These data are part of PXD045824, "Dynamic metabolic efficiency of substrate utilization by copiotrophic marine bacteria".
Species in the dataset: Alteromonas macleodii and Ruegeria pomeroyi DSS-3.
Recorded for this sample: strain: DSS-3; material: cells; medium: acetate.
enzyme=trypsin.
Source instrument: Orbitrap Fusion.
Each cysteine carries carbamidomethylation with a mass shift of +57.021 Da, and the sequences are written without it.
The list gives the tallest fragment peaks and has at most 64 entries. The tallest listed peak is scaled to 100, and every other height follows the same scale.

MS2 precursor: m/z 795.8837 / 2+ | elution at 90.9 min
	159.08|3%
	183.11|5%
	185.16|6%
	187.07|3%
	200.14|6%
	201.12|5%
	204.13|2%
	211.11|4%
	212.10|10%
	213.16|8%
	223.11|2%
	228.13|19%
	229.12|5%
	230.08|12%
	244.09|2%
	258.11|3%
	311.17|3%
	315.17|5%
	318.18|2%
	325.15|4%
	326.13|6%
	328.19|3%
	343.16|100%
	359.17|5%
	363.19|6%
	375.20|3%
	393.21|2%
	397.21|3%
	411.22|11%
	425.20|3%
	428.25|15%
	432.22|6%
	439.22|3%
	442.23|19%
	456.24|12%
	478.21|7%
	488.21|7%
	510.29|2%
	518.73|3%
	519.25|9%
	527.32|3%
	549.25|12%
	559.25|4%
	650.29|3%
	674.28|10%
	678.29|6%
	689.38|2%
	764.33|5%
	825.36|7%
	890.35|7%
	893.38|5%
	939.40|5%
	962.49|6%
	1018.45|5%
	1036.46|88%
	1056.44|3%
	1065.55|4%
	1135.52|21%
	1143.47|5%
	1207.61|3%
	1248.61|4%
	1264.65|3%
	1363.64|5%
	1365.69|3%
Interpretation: INDIVPNFEADTDK - secure
Modified residues: none
From protein: Alkyl hydroperoxide reductase C (SPO3383, Q5LN29)
Species: Ruegeria pomeroyi
Peak identities:
  343.16 b3+
  1036.46 y9+
  1135.52 y10+
  228.13 b2+
  442.23 int NDIV
  428.25 a4+
  549.25 y5+
  456.24 b4+
  230.08 int ND
  212.10 int PN
  674.28 int PNFEAD
  213.16 int IV
  488.21 int PNFE
  478.21 y4+
  825.36 y7+
  200.14 a2+
  326.13 b3-NH3+
  185.16 int IV-CO
  678.29 y6+
  363.19 y3+
  359.17 int PNF
  1018.45 y9-H2O+
  315.17 a3+
  229.12 int DI
  1363.64 y12+
  939.40 y8+
  201.12 int DI-CO
  559.25 int PNFEA
  211.11 b2-NH3+
  1248.61 y11+
  325.15 b3-H2O+
  328.19 int DIV
  311.17 int VPN
  439.22 b4-NH3+
  187.07 int AD
  159.08 int AD-CO
  518.73 y9++